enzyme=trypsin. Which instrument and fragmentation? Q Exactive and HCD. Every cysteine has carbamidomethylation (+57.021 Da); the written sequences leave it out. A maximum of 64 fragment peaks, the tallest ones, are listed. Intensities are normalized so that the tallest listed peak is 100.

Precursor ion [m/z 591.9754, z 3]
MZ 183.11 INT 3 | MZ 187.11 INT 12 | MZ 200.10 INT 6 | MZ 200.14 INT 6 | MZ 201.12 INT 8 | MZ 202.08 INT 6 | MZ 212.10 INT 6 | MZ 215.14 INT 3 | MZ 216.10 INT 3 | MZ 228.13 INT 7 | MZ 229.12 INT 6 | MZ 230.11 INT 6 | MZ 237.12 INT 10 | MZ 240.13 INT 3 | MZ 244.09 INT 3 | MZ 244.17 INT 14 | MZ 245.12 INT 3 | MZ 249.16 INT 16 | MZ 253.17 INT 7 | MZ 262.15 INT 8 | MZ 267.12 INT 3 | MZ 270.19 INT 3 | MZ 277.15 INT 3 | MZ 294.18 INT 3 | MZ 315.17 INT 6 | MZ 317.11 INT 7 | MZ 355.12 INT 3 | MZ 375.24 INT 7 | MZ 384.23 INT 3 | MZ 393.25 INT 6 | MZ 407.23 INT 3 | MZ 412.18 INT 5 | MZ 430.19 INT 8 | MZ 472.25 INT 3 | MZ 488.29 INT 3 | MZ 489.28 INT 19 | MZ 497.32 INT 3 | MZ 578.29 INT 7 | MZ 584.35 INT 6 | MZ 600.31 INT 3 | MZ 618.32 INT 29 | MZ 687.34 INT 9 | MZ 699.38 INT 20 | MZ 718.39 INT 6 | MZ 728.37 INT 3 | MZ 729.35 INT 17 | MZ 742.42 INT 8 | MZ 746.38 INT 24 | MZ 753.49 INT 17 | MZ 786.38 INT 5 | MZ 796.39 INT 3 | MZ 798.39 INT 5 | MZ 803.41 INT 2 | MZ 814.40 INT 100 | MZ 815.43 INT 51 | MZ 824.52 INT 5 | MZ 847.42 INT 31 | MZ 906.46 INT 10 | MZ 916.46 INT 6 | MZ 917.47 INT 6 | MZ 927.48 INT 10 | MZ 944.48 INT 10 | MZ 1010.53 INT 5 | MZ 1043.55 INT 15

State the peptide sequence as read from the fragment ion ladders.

With a charge of 3+, the precursor at m/z 591.9754 amounts to 1772.904 Da as a neutral molecule.

For the y series, read from the C-terminus and start from water plus a proton (19.018):
y2 262.15: +243.13 = a gap consistent with D + K, or R + S
y3 375.24: +113.09 = L/I
y4 489.28: +114.04 = N
y5 618.32: +129.04 = E
y6 746.38: +128.06 = Q
y7 847.42: +101.04 = T
Difference between MH+ and the last y ion: 926.49 = a stretch that the mass alone does not identify

From a start of one proton (1.007), the b ions read from the N-terminal end:
b2 270.19: +269.18 = a gap consistent with L/I + R
b3 384.23: +114.04 = N
b4 497.32: +113.09 = L/I
b5 584.35: +87.03 = S
b6 699.38: +115.03 = D
b7 814.40: +115.02 = D
b8 927.48: +113.08 = L/I

Sequence with mass gaps: (269.18 Da)NLSDDLTQENL(243.13 Da). Leu and Ile weigh the same, so both are written L.

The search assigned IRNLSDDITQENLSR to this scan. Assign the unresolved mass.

The gap of 269.18 is IR, calculated 269.185.
The gap of 243.13 is SR, calculated 243.133.
The whole peptide comes to 1772.902 Da, against 1772.904 measured.

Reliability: 99%
Peak identities: 262.15 is y2; 375.24 is y3; 489.28 is y4; 618.32 is y5; 746.38 is y6; 847.42 is y7; 270.19 is b2; 384.23 is b3; 497.32 is b4; 249.16 is b4^2; 584.35 is b5; 699.38 is b6; 814.40 is b7; 927.48 is b8; 245.12 is y2-NH3; 472.25 is y4-NH3; 600.31 is y5-H2O; 728.37 is y6-H2O; 729.35 is y6-NH3; 687.34 is y12-NH3^2; 253.17 is b2-NH3; 796.39 is b7-H2O; 1010.53 is b9-H2O; 183.11 is LS-H2O internal; 200.14 is NL-CO internal; 201.12 is LS internal; 212.10 is TQ-H2O internal; 215.14 is IT internal; 216.10 is EN-CO internal; 228.13 is NL internal; 229.12 is DI internal; 230.11 is TQ internal; 244.09 is EN internal; 315.17 is NLS internal; 430.19 is NLSD internal